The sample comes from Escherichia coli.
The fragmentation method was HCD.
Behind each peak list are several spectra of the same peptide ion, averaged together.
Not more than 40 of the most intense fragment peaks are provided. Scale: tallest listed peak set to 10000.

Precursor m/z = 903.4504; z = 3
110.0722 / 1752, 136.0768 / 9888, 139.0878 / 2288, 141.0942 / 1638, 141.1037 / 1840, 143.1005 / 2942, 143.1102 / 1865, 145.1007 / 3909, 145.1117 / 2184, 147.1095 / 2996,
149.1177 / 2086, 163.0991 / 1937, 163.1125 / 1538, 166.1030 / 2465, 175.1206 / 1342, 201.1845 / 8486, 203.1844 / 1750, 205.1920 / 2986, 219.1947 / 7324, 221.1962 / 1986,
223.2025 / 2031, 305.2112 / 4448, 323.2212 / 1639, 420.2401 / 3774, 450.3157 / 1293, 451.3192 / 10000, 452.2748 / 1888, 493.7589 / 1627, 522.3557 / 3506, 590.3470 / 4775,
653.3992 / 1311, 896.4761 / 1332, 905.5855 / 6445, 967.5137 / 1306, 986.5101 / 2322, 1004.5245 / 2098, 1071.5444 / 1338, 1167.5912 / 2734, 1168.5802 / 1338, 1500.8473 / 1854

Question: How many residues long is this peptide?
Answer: It has 19 residues.

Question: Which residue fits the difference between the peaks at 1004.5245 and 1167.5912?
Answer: Taking the difference yields 163.0667, in agreement with tyrosine (Y), residue mass 163.0633.

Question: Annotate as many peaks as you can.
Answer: 451.3192 y1 | 522.3557 y2 | 653.3992 y3 | 896.4761 y5 | 967.5137 y6 | 420.2401 b1 | 590.3470 b3 | 1004.5245 b7 | 1167.5912 b8 | 986.5101 b7-H2O | 136.0768 imm. Y | 305.2112 whole tag | 1168.5802 b8 isotope

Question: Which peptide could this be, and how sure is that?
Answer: [iTRAQ8plex]-N[Deamidated]GLPSETYITC[Carbamidomethyl]AEANEMAK[iTRAQ8plex] [firm, 99%]

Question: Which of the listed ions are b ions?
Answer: b1, b3, b7 and b8.